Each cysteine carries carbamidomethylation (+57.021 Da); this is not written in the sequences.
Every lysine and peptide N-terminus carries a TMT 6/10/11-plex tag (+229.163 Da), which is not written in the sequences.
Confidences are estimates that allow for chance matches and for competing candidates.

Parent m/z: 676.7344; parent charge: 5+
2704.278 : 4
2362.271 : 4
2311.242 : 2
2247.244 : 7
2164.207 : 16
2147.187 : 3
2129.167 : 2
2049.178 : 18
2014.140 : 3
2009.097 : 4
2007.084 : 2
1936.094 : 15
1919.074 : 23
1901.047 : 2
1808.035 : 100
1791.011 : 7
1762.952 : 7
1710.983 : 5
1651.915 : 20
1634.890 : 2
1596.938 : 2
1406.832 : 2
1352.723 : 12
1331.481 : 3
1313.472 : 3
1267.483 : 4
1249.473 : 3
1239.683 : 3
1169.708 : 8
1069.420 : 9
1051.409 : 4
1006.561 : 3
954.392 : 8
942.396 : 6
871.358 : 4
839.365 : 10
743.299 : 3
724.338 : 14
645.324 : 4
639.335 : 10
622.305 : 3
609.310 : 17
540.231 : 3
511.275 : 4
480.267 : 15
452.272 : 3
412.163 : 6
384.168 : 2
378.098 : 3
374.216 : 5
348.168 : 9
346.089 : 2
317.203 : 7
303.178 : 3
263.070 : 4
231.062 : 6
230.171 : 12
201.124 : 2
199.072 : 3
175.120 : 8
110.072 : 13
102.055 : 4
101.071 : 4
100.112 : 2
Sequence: SYEDDDDM(+15.99)DLQPNKQKDQHAGAR
Confidence: very high, 99%
PTMs: oxidation on M8 | Calculated monoisotopic mass: 3378.6355 Da | Precursor mass error: +0.0 ppm | Bonds covered: 19 of 22 | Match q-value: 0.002 | Protein: Mini-chromosome maintenance complex-binding protein (MCMBP, Q9BTE3) | Residues: 167-189 | Order taken from the database: Q15-D17, G21-A22
Peak annotations: 101.07 Imm-Q, 102.06 Imm-E, 110.07 Imm-H, 175.12 y1, 230.17 tag ion, 231.06 DD internal, 263.07 DM(+15.99) internal, 303.18 y3, 317.20 b1, 346.09 DDD internal, 374.22 y4, 378.10 DDM(+15.99) internal, 452.27 a2, 480.27 b2, 511.28 y5, 609.31 b3, 622.31 y6-NH3, 639.34 y6, 724.34 b4, 839.37 b5, 954.39 b6, 1051.41 b7-H2O, 1069.42 b7, 1169.71 PNKQKD internal, 1239.68 y9, 1267.48 b9-CH4SO, 1313.47 b9-H2O, 1331.48 b9, 1596.94 y10, 1710.98 y11, 1791.01 y12-NH3, 1808.04 y12, 1919.07 y13-NH3, 1936.09 y13, 2049.18 y14, 2147.19 y15-NH3, 2164.21 y15, 2247.24 y16-CH4SO, 2311.24 y16, 2362.27 y17-CH4SO

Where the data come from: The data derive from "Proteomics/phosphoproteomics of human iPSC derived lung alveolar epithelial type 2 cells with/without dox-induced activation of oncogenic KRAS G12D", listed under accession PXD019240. Species sampled: Homo sapiens. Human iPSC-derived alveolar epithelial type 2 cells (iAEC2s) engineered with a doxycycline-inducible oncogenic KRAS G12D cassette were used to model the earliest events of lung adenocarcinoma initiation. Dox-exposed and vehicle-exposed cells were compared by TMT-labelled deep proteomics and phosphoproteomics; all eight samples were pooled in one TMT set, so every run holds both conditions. Sample details: strain: iPSC line with NKX2-1 GFP and SFTPC tdTomato reporters; material: iPSC-derived alveolar epithelial type 2 cells; genotype: doxycycline-inducible KRAS G12D in AAVS1; extract: whole proteome; tmt mix: doxycycline vs vehicle. Proteins were cut into peptides with trypsin. The mass spectrometer was Q Exactive HF-X. Fragment peaks have been charge-reduced to 1+ wherever their charge could be determined.